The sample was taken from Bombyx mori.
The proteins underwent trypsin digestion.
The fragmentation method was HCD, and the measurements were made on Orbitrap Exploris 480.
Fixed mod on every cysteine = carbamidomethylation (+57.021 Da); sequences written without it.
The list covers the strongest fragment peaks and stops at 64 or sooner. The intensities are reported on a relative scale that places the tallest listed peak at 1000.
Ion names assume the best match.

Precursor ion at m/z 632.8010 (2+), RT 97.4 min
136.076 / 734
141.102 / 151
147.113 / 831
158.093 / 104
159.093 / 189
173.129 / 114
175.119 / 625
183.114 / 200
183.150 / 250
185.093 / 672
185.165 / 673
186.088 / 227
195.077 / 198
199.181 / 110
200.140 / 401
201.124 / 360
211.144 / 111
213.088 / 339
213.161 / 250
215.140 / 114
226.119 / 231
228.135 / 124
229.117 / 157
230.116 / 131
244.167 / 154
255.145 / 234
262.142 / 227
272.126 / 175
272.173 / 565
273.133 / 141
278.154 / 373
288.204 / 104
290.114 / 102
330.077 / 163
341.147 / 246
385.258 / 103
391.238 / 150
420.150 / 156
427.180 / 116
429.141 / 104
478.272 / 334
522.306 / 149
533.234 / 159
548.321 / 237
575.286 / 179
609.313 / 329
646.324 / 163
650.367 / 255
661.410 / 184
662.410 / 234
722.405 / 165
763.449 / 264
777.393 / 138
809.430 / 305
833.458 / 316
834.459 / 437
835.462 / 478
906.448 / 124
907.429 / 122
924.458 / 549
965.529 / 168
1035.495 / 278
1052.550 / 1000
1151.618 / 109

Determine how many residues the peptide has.
A total of 11 residues.

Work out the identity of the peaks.
mz,ion
147.113,y1
185.093,a2
924.458,y8
278.154,y2
213.088,b2
478.272,y4
609.313,y5
809.430,y7
1035.495,y9-NH3
341.147,b3
195.077,b2-H2O
575.286,y10 2+
391.238,y3
906.448,y8-H2O
907.429,y8-NH3

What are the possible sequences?
DPQDSIMSLMK (confidence 99%)